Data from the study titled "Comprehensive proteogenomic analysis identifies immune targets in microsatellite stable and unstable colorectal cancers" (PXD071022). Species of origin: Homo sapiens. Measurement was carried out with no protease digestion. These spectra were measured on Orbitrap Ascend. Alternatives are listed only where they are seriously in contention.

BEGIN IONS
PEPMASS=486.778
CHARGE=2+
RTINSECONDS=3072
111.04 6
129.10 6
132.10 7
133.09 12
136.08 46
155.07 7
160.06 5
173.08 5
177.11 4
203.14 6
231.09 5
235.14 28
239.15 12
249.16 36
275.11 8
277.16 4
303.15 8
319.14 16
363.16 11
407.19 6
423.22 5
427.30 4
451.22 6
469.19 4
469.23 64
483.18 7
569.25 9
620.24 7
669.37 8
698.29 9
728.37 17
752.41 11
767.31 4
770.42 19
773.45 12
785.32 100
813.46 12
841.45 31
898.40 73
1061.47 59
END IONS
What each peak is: 132.10 (y(1)); 203.14 (y(2)); 773.45 (y(7)); 669.37 (b(6)); 770.42 (b(7)); 841.45 (b(8)); 752.41 (b(7)-18); 813.46 (a(8))
Hits:
- AQERLATAL (90%)
Modifications: none | Elemental formula: C41H73N13O14 | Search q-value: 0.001 | Order not fixed by the main ion series: A1-Q2, E3-A6